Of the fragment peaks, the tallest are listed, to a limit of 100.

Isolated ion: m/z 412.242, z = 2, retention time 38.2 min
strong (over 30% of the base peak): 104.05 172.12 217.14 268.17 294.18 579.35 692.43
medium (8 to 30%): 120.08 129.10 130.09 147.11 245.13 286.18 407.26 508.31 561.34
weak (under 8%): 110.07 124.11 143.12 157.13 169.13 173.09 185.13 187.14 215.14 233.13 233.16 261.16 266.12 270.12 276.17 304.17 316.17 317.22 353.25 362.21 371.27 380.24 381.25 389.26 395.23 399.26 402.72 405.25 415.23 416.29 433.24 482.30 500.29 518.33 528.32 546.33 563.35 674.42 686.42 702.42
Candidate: MLATLFK (99%)
Theoretical neutral mass: 822.4673 Da
Explained intensity: 82%
Taxon: Homo sapiens
Precursor neutral mass: 822.469 Da
Order not shown by the fragments: none
Peaks accounted for: {"imm(M)": 104.05, "imm(F)": 120.08, "y1-H2O": 129.10, "y1-NH3": 130.09, "y1": 147.11, "int(LA-CO)": 157.13, "int(AT)": 173.09, "int(LA)": 185.13, "int(TL-CO)": 187.14, "int(TL)": 215.14, "a2": 217.14, "int(LF-CO)": 233.16, "b2": 245.13, "int(LF)": 261.16, "int(LAT-H2O)": 268.17, "y2-H2O": 276.17, "int(LAT)": 286.18, "y2": 294.18, "b3": 316.17, "int(TLF)": 362.21, "y3-H2O": 389.26, "int(LATL)": 399.26, "y3": 407.26, "int(ATLF)": 433.24, "y4": 508.31, "y5-H2O": 561.34, "y5": 579.35, "y6-H2O": 674.42, "y6": 692.43}

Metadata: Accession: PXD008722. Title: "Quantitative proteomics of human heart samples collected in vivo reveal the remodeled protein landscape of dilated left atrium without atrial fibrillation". This sample is of Homo sapiens origin. For digestion, trypsin was used. Data were collected with HCD fragmentation on Q Exactive.